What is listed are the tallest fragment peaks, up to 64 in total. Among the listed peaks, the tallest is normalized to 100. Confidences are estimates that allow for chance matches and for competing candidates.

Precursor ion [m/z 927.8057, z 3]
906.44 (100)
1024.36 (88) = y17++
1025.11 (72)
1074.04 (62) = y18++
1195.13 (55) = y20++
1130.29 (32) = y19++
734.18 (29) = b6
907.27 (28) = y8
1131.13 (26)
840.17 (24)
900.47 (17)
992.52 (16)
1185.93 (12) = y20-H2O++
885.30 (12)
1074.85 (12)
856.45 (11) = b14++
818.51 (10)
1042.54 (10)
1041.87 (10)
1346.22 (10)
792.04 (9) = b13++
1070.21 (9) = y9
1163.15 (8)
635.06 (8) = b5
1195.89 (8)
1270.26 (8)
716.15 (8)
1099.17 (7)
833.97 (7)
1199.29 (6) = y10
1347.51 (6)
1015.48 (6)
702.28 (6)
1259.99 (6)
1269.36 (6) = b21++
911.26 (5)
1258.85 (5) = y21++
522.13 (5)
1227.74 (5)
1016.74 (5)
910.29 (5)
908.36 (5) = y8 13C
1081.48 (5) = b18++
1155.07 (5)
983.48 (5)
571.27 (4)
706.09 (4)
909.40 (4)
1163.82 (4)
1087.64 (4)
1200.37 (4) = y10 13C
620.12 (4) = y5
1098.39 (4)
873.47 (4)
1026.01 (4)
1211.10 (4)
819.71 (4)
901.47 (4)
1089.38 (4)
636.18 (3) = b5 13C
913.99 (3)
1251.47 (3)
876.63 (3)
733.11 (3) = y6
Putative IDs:
* YTKEIVPSLM[Oxidation]EKFEYSSIM[Oxidation]QTPK (prob. 99%)
Modified residues: oxidation on M10 and oxidation on M19; Molecular formula: C125H197N27O40S2; Monoisotopic mass: 2780.3653 Da

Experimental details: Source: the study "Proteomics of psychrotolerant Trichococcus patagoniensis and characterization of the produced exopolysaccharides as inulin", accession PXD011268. The biological material was derived from Trichococcus patagoniensis. Sample conditions: strain: DSM 18806T; material: cells; treatment: growth at 0 °C; extract: French press lysate, in-gel tryptic digest; fraction: gel slice d. The proteins were cleaved with trypsin. Fragmentation by CID; spectra measured on LTQ Orbitrap. Low-resolution MS/MS; allow 0.5 m/z on fragment masses.